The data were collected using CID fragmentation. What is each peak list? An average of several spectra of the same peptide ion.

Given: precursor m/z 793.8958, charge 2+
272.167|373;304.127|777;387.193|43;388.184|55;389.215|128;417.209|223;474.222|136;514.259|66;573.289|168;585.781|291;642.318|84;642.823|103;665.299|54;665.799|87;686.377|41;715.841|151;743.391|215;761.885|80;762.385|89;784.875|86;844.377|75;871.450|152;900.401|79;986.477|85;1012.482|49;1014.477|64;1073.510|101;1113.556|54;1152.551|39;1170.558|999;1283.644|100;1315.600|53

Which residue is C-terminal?
Arginine, R.

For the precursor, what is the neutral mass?
First m/z − 1.00728, then × 2: 1585.777 Da.

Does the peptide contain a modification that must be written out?
Reportable modification: yes; oxidation on M3.

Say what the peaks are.
272.167 → y2
387.193 → y3
474.222 → y4
573.289 → y5
686.377 → y6
743.391 → y7
871.450 → y8
986.477 → y9
1073.510 → y10
1170.558 → y11
585.781 → y11 2+
1283.644 → y12
642.318 → y12 2+
715.841 → y13 2+
304.127 → b3
417.209 → b4
514.259 → b5
844.377 → b8
1014.477 → b10
1113.556 → b11
1315.600 → b13
1152.551 → y11-H2O
389.215 → a4
761.885 → precursor-CH4SO 2+
784.875 → precursor-H2O 2+
642.823 → y12 2+ isotope
762.385 → precursor-CH4SO 2+ isotope

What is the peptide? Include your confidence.
1. GVM[Oxidation]LPSDQGLVSDPR (confidence 0.99)

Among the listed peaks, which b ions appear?
b3, b4, b5, b8, b10, b11 and b13.

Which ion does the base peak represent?
m/z 1170.558 represents y11, namely the last 11 residues (PSDQGLVSDPR), charge 1+.

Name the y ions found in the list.
y2, y3, y4, y5, y6, y7, y8, y9, y10, y11, y12 and y13.